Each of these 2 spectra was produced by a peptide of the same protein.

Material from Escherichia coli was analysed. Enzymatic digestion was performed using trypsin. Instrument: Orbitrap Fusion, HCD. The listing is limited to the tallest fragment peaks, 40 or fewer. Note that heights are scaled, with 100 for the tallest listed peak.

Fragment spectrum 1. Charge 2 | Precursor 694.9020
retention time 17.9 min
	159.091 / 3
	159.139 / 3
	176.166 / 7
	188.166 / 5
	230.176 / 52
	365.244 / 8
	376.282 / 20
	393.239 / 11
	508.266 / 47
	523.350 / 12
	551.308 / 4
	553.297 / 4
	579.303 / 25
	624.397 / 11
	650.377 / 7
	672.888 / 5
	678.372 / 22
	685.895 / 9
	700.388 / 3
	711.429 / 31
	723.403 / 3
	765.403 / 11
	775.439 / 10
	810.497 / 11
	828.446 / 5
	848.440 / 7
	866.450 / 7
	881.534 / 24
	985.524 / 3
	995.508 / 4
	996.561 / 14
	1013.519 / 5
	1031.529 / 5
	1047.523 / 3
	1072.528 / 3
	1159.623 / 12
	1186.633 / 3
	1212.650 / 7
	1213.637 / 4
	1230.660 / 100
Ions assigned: 376.28 -> y1 +K[TMT6plex], 523.35 -> y2 +F, 624.40 -> y3 +T, 711.43 -> y4 +S, 810.50 -> y5 +V, 881.53 -> y6 +A, 996.56 -> y7 +D, 393.24 -> b1 +[TMT6plex]-Y, 508.27 -> b2 +D, 579.30 -> b3 +A, 678.37 -> b4 +V, 765.40 -> b5 +S, 866.45 -> b6 +T, 1013.52 -> b7 +F, 848.44 -> b6-H2O, 995.51 -> b7-H2O, 365.24 -> a1, 551.31 -> a3, 650.38 -> a4, 985.52 -> a7, 685.90 -> p-H2O²⁺
Peptide: [TMT6plex]-YDAVSTFK[TMT6plex]
Assignment confidence: high, 99%

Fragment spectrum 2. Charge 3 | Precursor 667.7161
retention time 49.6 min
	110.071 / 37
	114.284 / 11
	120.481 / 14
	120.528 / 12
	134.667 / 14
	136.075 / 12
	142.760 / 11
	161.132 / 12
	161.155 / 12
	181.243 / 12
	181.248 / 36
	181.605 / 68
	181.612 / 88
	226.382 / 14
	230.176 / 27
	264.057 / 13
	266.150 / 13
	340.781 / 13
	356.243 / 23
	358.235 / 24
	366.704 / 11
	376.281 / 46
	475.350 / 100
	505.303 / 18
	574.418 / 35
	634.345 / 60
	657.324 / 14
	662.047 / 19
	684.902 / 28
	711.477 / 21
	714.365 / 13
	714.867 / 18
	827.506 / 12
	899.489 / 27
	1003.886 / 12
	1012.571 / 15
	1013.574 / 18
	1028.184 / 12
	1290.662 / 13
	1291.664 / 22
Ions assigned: 376.28 -> y1 +K[TMT6plex], 475.35 -> y2 +V, 574.42 -> y3 +V, 711.48 -> y4 +H, 356.24 -> y4²⁺, 358.24 -> b1 +[TMT6plex]-Q, 505.30 -> b2 +F, 634.35 -> b3 +E, 899.49 -> b6 +PPA, 1012.57 -> b7 +L, 1290.66 -> b9 +YD, 714.37 -> b10²⁺ +H, 662.05 -> p-NH3³⁺, 266.15 -> internal-PPA, 110.07 -> immonium H, 136.08 -> immonium Y, 714.87 -> b10²⁺ 13C, 1013.57 -> b7 13C
Peptide: [TMT6plex]-QFEPPALYDHVVK[TMT6plex]
Assignment confidence: high, 99%

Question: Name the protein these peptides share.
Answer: Ribonucleoside-diphosphate reductase 1 subunit alpha (nrdA, P00452).

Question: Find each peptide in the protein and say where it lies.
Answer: QFEPPALYDHVVK (96-108), YDAVSTFK (197-204).

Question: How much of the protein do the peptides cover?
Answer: A total of 21 of 761 residues (3%).